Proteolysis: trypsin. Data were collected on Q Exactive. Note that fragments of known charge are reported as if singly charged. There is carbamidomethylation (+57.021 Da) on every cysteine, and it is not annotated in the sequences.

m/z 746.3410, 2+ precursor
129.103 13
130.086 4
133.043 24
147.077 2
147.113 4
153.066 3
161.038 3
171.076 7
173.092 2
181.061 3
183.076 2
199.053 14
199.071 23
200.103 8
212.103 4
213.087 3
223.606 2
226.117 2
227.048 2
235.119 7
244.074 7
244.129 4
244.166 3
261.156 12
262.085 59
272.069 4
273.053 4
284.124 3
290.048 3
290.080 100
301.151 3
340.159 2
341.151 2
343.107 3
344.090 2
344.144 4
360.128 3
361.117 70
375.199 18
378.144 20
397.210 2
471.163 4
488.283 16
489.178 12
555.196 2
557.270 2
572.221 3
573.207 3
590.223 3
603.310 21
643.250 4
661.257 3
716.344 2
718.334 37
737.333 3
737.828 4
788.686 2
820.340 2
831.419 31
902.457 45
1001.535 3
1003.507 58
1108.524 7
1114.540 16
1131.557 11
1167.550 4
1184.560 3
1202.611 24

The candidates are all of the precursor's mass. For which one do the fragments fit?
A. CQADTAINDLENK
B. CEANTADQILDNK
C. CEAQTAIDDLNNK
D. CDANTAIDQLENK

Candidate C.

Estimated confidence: 0.99
Marked peaks: {"129.103": "y1-H2O", "130.086": "y1-NH3", "133.043": "a1", "147.113": "y1", "173.092": "TA internal", "200.103": "AQ internal", "244.129": "y2-NH3", "261.156": "y2", "262.085": "a2", "272.069": "b2-H2O", "290.080": "b2", "301.151": "AQT internal", "343.107": "b3-H2O", "344.144": "IDD internal", "361.117": "b3", "375.199": "y3", "471.163": "b4-H2O", "488.283": "y4", "489.178": "b4", "590.223": "b5", "603.310": "y5", "643.250": "b6-H2O", "661.257": "b6", "718.334": "y6", "737.333": "prec-H2O++", "737.828": "prec-NH3++", "831.419": "y7", "902.457": "y8", "1003.507": "y9", "1114.540": "y10-NH3", "1131.557": "y10", "1202.611": "y11"}